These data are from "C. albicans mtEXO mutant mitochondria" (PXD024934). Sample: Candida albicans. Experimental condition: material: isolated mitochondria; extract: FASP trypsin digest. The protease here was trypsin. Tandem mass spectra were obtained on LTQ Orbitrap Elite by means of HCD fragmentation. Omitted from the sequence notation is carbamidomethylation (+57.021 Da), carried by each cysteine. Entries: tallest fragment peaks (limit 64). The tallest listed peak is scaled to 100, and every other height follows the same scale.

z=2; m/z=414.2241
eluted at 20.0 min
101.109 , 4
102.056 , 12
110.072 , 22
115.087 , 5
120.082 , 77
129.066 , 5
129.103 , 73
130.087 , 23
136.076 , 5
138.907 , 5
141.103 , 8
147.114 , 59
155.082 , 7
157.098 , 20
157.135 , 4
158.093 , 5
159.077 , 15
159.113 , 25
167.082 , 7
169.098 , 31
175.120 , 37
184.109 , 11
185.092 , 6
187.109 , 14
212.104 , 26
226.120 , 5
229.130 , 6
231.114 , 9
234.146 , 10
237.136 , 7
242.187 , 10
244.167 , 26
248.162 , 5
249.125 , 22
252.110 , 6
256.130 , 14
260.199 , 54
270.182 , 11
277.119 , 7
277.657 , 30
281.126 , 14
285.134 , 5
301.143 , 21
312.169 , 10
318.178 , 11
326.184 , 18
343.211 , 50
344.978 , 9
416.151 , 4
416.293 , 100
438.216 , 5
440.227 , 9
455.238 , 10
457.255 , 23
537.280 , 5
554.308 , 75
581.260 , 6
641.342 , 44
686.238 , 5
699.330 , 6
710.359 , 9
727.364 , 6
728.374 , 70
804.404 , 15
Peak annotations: 175.120: y1 +R; 343.211: y3 +PA; 457.255: y4 +N; 229.130: y4^2; 554.308: y5 +P; 277.657: y5^2; 641.342: y6 +S; 728.374: y7 +S; 187.109: b2 +VS; 158.093: y1-NH3; 326.184: y3-NH3; 440.227: y4-NH3; 537.280: y5-NH3; 312.169: y6-H2O^2; 710.359: y7-H2O; 169.098: b2-H2O; 256.130: b3-H2O; 159.113: a2
Top candidate: VSSPNPAR
Confidence in the match: confident, 99%
Molecular formula: C34H58N12O12
Precursor mass error: +4.7 ppm
Matched intensity: 38%
Backbone bonds with an ion: 6 of 7
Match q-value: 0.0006
Protein: Mitochondrial 54S ribosomal protein YmL16 (MRPL6, A0A1D8PRP9)
Position in protein: 179-186
Residues whose order the peaks leave open: P6-A7